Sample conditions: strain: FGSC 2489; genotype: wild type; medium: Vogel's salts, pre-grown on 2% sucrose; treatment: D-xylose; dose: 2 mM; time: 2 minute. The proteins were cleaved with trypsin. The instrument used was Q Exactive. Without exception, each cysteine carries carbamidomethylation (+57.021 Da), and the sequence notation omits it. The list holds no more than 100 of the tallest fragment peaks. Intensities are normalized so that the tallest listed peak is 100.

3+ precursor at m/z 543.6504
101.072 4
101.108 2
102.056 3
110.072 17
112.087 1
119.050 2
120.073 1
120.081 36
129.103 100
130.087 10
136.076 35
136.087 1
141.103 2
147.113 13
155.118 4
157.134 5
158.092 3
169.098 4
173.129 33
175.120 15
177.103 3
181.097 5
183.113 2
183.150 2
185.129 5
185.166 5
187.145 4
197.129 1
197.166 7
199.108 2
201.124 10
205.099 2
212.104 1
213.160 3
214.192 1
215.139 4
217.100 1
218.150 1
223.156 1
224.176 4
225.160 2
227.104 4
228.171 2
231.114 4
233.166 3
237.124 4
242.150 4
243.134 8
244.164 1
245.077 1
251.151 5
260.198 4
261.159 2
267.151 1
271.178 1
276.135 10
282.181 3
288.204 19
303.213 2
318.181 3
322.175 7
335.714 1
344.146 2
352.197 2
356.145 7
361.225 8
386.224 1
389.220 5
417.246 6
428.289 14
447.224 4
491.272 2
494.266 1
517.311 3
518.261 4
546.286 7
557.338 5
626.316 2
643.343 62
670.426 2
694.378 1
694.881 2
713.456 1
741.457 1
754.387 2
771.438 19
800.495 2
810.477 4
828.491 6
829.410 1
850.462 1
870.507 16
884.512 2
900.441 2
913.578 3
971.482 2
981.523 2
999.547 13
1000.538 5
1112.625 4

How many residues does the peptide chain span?
A total of 14 residues.

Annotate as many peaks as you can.
y1 +R at 175.120, y2 +L at 288.204, y3 +E at 417.246, y4 +E at 546.286, y5 +P at 643.343, y5^2 at 322.175, y6 +K at 771.438, y6^2 at 386.224, y7 +V at 870.507, y8 +E at 999.547, y9 +L at 1112.625, y12^2 +AGF at 694.378, b5 at 517.311, y1-17 at 158.092, y2-17 at 271.178, y5-17 at 626.316, y8-18 at 981.523, y8-18^2 at 491.272, b2-18 at 224.176, b2-17 at 225.160, a1 at 101.108, a2 at 214.192, int(LAG) at 242.150, int(AGF) at 276.135, int(GFL) at 318.181, int(PEE) at 356.145, int(LAGF) at 389.220, int(GFLE) at 447.224, imm(E) at 102.056, imm(R-17) at 112.087, imm(F) at 120.081, y12^2 isotope at 694.881

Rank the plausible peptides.
1) KLAGFLEVKPEELR | 0.99

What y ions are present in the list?
y1, y2, y3, y4, y5, y6, y7, y8, y9 and y12.

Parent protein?
Eukaryotic translation initiation factor 3 subunit L (NCU06279, Q7SB62), residues 397 to 410.